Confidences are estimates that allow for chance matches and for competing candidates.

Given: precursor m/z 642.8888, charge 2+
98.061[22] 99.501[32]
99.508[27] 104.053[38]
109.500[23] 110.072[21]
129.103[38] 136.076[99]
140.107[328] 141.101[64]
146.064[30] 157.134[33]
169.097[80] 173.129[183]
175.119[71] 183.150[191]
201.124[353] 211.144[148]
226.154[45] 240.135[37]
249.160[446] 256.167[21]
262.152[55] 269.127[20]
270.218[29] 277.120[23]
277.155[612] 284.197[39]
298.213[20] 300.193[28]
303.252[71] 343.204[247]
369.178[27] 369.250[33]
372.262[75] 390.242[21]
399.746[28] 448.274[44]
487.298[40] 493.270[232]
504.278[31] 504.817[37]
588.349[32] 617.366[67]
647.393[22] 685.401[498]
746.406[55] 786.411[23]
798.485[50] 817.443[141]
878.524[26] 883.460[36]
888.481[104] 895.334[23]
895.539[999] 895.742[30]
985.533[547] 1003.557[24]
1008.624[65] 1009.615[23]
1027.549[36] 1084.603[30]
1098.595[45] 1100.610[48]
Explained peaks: y1 +R at 175.119, y5 at 588.349, y6 +P at 685.401, y6++ at 343.204, y7++ +L at 399.746, y8 +P at 895.539, y8++ at 448.274, y9 +I at 1008.624, y9++ at 504.817, b2 +IY at 277.155, b3 +I at 390.242, b4 +P at 487.298, b7 +LPT at 798.485, a2 at 249.160, internal-IP-CO at 183.150, internal-IP at 211.144, internal-AK[+56.0262] at 256.167, Y immonium at 136.076
Putative peptide: IYIPLPTAK[+56.0262]GR
Est. probability: 0.85
Lower-ranked matches: none
Monoisotopic mass: 1283.7602 Da; Intensity explained: 52%; Backbone bonds with an ion: 7 of 10; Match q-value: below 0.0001; Protein: Katanin p60 ATPase-containing subunit A-like 1 (KATNAL1, Q9BW62); Species: Homo sapiens; Neutral mass: 1283.763 Da; Residues the ladder does not order: I1-Y2, A8-G10

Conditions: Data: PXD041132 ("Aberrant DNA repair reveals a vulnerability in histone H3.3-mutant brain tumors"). Derived from Homo sapiens. The study asks how pediatric glioma histone H3.3 mutations (K27M, G34R, G34V) affect histone modifications alongside aberrant DNA repair. U2OS cells expressing SNAP-tagged wild-type or mutant H3.3 were extracted, and histone bands were profiled for post-translational modifications by label-free LC-MS/MS, with solvent blanks included. Conditions of this sample: strain: U2OS; material: cells (histone gel bands from total extract). Enzyme: trypsin. Spectra were recorded on Q Exactive HF using HCD fragmentation.